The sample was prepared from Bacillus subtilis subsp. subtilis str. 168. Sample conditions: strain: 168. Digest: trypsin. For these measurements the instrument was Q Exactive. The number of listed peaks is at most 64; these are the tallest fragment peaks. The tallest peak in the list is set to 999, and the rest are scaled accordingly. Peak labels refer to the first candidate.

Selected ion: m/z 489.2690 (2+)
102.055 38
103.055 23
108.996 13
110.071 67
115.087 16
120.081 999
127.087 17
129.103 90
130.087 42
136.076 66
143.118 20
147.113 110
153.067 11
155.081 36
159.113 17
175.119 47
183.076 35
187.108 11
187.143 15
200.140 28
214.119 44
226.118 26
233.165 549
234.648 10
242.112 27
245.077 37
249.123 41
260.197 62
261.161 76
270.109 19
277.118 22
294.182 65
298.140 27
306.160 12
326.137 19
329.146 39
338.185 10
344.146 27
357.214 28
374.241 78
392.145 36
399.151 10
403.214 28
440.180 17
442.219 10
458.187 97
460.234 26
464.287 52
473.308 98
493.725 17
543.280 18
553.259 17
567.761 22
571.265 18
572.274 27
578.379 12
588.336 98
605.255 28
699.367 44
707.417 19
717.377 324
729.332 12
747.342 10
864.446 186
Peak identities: imm E at 102.06 | imm F at 120.08 | y1-H2O at 129.10 | y1-NH3 at 130.09 | y1 at 147.11 | int VN at 214.12 | a2 at 233.17 | int ED at 245.08 | int FE-CO at 249.12 | y2 at 260.20 | b2 at 261.16 | int FE at 277.12 | int EDV-H2O at 326.14 | int DVN at 329.15 | int EDV at 344.15 | y3-NH3 at 357.21 | y3 at 374.24 | int FED at 392.15 | int EDVN at 458.19 | y4 at 473.31 | y5 at 588.34 | y6-H2O at 699.37 | y6 at 717.38 | y7 at 864.45
Putative peptide: LFEDVNIK, 99%
Modified residues: none; Theoretical neutral mass: 976.5229 Da; Intensity explained: 77%; Bonds covered: 7 of 7; From protein: Uncharacterized ABC transporter ATP-binding protein YkpA (ykpA, O31716); Protein's organism: Bacillus subtilis; Measured neutral mass: 976.523 Da; Order not shown by the fragments: none